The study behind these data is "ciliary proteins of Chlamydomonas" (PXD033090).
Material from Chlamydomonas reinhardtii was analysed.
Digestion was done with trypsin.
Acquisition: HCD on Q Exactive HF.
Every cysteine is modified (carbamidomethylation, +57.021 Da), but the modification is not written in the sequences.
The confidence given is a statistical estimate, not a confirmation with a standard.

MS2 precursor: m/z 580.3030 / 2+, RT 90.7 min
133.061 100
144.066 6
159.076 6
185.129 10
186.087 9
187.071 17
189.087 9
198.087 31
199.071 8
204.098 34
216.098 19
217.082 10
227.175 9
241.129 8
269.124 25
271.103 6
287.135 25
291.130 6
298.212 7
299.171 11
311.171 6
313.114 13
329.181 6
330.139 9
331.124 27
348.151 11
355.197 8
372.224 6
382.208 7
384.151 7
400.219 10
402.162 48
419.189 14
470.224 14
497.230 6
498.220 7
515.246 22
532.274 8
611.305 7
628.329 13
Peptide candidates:
1) DTNALLLAGSAN (high, 99%)
Elemental formula: C48H82N14O19
Theoretical neutral mass: 1158.5881 Da
Precursor error: +2.9 ppm
Backbone bonds with an ion: 10 of 11
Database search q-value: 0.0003
Observed mass: 1158.591 Da
Cleavage: one end was not made by the enzyme
Order not fixed by the main ion series: D1-T2
Ions assigned:
mz,ion
133.061,y(1)
159.076,int(SA)
185.129,int(AL)
186.087,y(2)-H2O
187.071,y(2)-NH3
189.087,a(2)
198.087,int(TN-H2O)
199.071,b(2)-H2O
204.098,y(2)
216.098,int(TN)
217.082,b(2)
227.175,int(LL)
269.124,int(TNA-H2O)
287.135,int(TNA)
291.130,y(3)
298.212,int(ALL)
299.171,int(NAL)
313.114,b(3)-H2O
329.181,int(LAGS)
330.139,y(4)-H2O
331.124,b(3)
348.151,y(4)
384.151,b(4)-H2O
400.219,int(TNAL)
402.162,b(4)
419.189,y(5)
497.230,b(5)-H2O
498.220,b(5)-NH3
515.246,b(5)
532.274,y(6)
611.305,b(6)-NH3
628.329,b(6)